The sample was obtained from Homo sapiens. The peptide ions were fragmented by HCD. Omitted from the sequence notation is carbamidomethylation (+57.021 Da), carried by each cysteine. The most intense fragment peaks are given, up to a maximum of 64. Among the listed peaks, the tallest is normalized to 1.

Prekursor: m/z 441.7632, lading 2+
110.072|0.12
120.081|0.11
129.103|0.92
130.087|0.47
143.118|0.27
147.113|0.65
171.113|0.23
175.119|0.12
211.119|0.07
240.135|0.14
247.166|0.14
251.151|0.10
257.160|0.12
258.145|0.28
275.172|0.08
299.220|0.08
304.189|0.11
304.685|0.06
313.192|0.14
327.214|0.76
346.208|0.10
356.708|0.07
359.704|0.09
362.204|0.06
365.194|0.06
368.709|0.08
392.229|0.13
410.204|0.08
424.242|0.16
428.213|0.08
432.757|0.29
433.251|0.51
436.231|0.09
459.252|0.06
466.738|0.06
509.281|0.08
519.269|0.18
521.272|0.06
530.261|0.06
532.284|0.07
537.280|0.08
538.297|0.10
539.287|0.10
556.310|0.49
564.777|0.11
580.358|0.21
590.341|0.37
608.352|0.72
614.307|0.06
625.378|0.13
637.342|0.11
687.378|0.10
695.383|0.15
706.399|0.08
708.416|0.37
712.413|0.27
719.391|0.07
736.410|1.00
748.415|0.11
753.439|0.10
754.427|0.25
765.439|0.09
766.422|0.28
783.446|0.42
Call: VARPPSQK (prob. 99%)
PTMs: none
Explained intensity: 75%
Protein match: Amyloid beta precursor protein binding family B member 2 (APBB2, Q92870)
Position in protein: 711-718
Order not shown by the fragments: none
Interpreted peaks:
- y1-H2O+, 129.103
- y1-NH3+, 130.087
- a2+, 143.118
- y1+, 147.113
- b2+, 171.113
- y2-H2O+, 257.160
- y2-NH3+, 258.145
- y2+, 275.172
- a3+, 299.220
- b3+, 327.214
- y6++, 356.708
- b7-H2O++, 359.704
- y3+, 362.204
- b7++, 368.709
- y7++, 392.229
- int PPSQ, 410.204
- precursor-H2O++, 432.757
- precursor-NH3++, 433.251
- y4+, 459.252
- y5-H2O+, 538.297
- y5-NH3+, 539.287
- y5+, 556.310
- a6+, 580.358
- b6-H2O+, 590.341
- b6+, 608.352
- y6-NH3+, 695.383
- a7+, 708.416
- y6+, 712.413
- b7-NH3+, 719.391
- b7+, 736.410
- y7-H2O+, 765.439
- y7-NH3+, 766.422
- y7+, 783.446